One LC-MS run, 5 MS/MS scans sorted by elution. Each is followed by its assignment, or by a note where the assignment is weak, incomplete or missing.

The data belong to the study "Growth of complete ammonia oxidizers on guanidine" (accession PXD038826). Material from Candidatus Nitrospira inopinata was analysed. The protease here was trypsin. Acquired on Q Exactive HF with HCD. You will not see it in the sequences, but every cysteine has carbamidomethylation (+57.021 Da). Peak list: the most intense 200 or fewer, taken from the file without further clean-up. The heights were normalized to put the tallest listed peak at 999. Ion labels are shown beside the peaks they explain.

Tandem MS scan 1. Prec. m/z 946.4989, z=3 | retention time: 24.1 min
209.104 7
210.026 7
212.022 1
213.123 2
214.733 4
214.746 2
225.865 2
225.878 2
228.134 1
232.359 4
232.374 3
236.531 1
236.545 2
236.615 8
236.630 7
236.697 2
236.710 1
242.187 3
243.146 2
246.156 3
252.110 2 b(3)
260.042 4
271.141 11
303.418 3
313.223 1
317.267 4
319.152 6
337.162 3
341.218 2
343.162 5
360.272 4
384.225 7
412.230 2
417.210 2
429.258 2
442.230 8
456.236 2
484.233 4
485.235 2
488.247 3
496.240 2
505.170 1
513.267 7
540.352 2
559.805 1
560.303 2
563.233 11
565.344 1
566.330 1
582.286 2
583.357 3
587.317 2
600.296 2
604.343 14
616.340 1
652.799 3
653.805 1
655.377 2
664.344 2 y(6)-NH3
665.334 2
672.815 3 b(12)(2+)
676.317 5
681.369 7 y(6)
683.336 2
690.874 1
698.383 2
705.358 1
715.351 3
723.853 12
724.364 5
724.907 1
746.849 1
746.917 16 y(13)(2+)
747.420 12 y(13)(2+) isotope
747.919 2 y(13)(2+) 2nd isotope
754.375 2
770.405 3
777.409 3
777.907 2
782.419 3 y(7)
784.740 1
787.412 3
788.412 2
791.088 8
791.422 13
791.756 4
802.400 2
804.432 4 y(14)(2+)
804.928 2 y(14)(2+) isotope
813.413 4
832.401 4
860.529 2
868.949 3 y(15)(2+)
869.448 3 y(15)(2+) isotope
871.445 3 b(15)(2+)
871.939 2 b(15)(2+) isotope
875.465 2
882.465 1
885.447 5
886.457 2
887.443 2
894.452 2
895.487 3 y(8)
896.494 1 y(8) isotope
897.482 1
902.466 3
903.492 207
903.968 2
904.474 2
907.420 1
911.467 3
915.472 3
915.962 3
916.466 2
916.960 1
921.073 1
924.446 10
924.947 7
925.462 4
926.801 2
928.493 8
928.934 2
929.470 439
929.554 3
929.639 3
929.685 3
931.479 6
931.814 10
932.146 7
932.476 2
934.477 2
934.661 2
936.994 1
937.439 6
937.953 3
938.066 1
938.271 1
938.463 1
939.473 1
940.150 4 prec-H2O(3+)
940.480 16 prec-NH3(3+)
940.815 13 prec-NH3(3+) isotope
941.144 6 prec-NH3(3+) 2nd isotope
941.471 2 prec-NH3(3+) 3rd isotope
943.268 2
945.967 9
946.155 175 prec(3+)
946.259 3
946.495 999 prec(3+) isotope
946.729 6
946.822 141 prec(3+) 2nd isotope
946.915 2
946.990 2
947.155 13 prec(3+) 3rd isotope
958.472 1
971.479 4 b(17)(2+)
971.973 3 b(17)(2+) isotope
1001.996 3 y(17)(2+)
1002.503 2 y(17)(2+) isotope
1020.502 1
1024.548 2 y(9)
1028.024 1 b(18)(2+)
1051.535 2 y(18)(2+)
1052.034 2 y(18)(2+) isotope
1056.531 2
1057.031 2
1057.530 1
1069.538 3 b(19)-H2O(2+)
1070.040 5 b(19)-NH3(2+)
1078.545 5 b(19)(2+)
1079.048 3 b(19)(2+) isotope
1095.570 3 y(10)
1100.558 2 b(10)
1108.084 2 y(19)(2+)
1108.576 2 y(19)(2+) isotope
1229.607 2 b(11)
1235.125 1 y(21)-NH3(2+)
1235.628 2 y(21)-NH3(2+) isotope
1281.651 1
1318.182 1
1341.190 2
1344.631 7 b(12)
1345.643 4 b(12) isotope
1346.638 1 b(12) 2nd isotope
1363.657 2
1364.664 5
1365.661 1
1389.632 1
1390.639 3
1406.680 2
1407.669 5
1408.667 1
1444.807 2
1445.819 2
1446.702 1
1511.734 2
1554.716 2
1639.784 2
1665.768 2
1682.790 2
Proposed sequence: GGHVDRIVHEEDIQRAELTPPPNTR at M+1
Conf.: 60%
Also possible: something else (40%)
Measured neutral mass: 2836.475 Da (M+1 peak)

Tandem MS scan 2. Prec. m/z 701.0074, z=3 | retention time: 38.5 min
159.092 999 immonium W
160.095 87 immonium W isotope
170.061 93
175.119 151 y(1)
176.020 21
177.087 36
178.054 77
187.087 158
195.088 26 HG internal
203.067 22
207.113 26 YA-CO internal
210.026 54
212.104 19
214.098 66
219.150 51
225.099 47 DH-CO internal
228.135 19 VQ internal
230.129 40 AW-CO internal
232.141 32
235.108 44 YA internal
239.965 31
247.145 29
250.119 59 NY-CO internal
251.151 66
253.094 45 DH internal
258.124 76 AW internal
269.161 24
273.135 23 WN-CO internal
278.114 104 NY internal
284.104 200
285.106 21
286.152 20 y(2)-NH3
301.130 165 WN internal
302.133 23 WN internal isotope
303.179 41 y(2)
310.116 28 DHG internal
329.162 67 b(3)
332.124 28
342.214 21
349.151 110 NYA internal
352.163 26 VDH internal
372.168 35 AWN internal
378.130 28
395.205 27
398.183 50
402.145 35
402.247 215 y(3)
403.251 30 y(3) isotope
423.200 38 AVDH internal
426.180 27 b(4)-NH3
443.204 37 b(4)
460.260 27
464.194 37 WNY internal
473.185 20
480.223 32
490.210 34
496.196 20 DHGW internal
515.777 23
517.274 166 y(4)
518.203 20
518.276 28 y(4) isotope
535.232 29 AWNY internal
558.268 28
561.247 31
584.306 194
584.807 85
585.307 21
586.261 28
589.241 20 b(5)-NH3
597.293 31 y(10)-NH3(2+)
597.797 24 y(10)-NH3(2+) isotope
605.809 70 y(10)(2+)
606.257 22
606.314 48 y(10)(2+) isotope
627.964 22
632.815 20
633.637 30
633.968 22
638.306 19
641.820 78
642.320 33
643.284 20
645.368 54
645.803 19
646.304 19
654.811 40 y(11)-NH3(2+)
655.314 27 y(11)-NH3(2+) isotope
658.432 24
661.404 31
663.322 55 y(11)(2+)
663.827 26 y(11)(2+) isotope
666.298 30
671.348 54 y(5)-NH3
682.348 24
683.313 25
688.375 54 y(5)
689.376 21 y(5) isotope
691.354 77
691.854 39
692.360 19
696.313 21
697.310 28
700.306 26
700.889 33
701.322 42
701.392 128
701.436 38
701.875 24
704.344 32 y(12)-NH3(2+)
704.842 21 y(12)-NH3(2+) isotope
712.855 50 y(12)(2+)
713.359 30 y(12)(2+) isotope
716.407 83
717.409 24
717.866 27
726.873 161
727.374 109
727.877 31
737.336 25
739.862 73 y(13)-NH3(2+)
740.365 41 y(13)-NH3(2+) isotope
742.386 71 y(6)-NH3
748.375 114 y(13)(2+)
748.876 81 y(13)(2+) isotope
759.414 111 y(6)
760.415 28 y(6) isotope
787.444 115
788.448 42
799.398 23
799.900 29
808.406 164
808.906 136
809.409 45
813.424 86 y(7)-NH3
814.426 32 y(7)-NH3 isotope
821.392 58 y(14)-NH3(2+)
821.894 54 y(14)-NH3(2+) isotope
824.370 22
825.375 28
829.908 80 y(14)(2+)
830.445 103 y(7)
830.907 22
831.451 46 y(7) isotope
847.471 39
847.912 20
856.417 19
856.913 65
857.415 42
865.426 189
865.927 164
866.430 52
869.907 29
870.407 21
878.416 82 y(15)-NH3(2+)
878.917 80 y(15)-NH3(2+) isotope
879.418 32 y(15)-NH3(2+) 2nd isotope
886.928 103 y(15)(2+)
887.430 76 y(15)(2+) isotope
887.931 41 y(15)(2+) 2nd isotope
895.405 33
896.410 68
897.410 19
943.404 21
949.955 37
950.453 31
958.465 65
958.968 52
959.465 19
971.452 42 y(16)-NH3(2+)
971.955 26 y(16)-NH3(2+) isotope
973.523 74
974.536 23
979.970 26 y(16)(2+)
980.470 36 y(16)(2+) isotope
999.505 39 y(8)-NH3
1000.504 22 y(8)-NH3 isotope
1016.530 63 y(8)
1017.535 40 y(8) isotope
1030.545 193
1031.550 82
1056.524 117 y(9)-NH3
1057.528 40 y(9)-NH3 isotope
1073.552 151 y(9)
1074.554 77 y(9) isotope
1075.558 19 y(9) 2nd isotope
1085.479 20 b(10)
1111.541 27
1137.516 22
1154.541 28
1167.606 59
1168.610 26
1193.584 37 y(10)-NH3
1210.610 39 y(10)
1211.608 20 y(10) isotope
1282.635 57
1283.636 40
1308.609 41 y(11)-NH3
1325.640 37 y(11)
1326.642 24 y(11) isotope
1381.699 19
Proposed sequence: AAWNYAVDHGWAAK[+43.0058]DVQR
Conf.: 90%
Also possible: none in contention
PTMs: carbamylation on K14 | Precursor mass error: +3.7 ppm | Measured neutral mass: 2100.000 Da

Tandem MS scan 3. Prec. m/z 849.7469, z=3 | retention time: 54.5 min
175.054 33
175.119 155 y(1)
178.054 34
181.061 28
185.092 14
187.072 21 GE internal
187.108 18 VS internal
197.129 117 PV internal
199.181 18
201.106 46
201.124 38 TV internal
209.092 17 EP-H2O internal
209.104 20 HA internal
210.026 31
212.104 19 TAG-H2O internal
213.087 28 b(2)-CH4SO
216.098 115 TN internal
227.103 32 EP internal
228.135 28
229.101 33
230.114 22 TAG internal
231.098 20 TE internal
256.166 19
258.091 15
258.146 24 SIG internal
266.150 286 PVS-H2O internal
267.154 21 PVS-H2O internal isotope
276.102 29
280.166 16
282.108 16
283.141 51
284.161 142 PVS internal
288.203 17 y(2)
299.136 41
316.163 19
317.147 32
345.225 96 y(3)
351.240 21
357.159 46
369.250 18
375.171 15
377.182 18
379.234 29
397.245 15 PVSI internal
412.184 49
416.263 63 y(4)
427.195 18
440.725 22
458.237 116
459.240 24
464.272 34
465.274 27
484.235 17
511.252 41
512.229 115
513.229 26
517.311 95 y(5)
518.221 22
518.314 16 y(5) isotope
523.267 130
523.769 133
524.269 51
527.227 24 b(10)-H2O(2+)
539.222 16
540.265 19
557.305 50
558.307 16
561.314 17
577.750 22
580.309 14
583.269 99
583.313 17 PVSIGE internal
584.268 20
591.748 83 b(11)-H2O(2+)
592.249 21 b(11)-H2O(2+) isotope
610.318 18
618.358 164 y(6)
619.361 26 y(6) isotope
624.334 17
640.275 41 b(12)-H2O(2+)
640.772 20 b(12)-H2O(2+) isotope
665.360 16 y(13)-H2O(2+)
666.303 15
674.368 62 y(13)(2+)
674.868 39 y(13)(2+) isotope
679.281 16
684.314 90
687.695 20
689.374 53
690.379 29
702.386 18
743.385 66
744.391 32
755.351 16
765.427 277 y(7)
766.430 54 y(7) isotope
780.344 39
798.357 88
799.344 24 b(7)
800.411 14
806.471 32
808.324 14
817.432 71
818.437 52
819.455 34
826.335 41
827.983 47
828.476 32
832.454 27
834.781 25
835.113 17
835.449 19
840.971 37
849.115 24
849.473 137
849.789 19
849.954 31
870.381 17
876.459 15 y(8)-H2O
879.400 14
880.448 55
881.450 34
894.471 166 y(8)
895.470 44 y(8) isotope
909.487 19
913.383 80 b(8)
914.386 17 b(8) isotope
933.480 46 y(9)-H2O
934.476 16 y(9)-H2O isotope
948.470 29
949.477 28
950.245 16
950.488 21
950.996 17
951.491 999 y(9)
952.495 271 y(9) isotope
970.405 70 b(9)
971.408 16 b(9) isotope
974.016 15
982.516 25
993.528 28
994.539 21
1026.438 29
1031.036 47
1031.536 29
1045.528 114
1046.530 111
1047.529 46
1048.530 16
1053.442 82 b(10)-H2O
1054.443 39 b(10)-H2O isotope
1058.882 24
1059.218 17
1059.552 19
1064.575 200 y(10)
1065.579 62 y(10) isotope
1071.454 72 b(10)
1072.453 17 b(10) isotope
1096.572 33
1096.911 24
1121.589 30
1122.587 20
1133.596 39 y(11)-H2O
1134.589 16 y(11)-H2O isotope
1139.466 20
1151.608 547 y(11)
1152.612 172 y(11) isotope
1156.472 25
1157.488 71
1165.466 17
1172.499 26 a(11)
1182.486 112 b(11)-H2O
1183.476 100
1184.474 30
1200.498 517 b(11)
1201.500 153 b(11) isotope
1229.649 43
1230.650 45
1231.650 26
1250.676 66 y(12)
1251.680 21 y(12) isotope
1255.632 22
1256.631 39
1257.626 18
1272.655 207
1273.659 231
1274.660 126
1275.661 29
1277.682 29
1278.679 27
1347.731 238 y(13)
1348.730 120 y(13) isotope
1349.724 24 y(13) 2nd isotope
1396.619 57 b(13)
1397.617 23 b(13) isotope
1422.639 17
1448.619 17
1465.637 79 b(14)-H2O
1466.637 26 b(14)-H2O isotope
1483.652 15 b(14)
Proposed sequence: [+27.9949]-M[+15.9949]TVHATNNGTEPVSIGEFTTAGIR
Conf.: 25%
Also possible: M[+15.9949]TVHAT[+27.9949]NNGTEPVSIGEFTTAGIR (20%); M[+15.9949]T[+27.9949]VHATNNGTEPVSIGEFTTAGIR (20%); something else (35%)
Same sequence; the site is what is uncertain.
Measured neutral mass: 2546.219 Da

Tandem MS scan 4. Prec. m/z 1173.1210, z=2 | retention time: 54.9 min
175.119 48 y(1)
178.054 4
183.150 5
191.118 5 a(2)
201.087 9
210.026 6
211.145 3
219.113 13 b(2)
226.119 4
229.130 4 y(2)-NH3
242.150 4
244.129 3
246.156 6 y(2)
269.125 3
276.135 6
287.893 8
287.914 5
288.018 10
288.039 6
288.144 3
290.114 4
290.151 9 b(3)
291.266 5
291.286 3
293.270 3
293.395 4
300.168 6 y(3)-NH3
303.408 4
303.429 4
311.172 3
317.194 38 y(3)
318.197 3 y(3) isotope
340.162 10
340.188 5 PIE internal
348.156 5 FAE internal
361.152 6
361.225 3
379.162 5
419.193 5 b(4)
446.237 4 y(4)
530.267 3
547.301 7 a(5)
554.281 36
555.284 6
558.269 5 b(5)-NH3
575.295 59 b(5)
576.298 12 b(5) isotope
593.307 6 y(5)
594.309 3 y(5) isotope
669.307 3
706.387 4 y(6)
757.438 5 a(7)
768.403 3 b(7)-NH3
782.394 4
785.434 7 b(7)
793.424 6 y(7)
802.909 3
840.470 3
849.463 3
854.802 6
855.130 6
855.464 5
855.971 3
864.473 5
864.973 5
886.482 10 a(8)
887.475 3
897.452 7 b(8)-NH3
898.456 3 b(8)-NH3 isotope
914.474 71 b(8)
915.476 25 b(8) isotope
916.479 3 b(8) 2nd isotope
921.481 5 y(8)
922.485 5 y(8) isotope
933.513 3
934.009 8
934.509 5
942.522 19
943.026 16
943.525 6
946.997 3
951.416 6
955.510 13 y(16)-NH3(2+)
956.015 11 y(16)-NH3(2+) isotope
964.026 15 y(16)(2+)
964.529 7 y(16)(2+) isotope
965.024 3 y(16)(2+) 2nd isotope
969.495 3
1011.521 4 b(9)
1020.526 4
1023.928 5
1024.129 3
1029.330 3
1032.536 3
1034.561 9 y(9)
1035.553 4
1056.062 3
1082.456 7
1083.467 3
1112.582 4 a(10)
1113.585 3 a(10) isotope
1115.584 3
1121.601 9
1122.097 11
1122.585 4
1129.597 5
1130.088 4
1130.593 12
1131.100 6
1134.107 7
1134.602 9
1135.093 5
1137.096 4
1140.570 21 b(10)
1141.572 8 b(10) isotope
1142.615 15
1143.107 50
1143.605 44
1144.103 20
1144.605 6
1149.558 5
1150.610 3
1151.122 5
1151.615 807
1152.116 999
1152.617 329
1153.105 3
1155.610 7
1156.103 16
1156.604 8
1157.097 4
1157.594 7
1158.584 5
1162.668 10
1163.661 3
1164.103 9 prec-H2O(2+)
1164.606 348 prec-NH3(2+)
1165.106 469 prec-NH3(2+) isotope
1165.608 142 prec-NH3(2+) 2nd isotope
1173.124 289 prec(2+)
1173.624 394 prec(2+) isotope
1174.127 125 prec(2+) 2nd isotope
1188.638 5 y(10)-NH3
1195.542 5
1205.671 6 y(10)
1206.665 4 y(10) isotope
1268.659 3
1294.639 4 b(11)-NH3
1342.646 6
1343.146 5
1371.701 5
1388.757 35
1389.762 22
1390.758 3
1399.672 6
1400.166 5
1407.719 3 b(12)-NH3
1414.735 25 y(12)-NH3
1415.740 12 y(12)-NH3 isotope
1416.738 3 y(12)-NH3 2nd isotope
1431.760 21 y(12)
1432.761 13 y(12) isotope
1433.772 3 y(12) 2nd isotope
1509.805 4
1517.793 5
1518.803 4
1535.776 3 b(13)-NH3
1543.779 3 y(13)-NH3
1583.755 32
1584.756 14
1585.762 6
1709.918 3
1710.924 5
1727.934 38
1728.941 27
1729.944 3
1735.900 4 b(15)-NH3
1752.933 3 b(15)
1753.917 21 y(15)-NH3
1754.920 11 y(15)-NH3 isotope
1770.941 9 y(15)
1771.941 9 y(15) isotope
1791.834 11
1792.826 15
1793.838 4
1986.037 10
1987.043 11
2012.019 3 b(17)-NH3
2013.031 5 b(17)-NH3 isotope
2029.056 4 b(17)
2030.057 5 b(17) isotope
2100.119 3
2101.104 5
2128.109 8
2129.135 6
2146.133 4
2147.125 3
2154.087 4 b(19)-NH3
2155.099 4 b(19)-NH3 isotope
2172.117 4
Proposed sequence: AFAERPIEPEK[+43.0058]LQSLFEAAR
Conf.: 40%
Also possible: something else (60%)
Measured neutral mass: 2344.227 Da

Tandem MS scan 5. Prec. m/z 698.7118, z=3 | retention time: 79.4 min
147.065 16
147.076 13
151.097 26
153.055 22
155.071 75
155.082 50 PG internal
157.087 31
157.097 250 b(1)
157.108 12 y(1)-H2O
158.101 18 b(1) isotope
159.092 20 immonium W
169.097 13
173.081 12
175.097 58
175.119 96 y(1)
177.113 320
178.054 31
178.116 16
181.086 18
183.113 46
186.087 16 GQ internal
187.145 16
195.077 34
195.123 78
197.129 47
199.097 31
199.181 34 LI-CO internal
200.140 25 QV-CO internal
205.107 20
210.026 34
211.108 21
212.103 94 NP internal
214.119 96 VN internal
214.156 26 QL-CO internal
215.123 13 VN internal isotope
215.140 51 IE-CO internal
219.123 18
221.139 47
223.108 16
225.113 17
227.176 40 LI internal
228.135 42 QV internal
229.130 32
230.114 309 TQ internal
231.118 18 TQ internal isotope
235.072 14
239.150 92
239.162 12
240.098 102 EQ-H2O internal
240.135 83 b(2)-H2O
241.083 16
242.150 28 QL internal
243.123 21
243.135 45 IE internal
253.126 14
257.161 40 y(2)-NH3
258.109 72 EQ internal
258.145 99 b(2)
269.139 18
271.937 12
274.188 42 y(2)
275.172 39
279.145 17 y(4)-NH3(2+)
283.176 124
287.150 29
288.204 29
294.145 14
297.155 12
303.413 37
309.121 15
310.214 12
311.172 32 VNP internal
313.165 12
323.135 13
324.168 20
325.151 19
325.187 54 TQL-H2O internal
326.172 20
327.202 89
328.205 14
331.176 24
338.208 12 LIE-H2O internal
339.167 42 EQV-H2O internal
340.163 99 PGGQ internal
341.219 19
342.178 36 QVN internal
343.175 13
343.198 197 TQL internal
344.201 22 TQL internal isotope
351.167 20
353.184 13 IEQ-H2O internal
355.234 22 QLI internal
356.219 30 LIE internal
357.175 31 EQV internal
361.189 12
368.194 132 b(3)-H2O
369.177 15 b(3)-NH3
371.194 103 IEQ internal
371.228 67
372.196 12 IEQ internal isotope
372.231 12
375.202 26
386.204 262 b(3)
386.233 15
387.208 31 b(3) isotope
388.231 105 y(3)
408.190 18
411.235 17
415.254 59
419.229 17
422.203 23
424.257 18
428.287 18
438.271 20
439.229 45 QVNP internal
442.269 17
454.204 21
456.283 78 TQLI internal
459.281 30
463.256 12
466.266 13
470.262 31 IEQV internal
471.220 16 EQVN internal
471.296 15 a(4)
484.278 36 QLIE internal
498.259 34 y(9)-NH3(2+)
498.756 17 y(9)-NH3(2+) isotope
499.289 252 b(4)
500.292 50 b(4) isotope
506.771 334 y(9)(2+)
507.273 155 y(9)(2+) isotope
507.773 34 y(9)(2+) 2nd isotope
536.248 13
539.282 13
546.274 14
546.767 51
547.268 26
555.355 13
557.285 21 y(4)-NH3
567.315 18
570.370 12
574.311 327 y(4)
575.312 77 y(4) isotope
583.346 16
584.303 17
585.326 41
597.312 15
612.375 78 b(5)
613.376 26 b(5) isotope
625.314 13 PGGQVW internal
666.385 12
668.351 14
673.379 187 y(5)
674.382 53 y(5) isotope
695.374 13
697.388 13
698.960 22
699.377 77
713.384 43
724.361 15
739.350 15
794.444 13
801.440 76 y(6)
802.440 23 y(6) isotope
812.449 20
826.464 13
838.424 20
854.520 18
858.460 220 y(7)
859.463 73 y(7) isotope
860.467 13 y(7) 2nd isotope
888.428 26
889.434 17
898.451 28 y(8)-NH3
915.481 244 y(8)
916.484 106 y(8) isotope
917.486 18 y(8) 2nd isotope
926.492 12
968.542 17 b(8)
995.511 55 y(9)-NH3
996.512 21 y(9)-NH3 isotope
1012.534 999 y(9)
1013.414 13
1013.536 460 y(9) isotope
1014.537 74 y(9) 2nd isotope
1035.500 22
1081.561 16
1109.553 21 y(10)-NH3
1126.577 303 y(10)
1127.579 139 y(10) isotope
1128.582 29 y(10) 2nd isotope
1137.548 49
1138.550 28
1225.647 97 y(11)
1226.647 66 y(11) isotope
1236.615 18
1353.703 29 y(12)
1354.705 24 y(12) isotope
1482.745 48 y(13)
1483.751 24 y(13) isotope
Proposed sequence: [+43.0058]-ITQLIEQVNPGGQVWNVR
Conf.: 85%
Also possible: something else (15%)
PTMs: carbamylation on the N-terminus | Precursor mass error: +5.6 ppm | Measured neutral mass: 2093.114 Da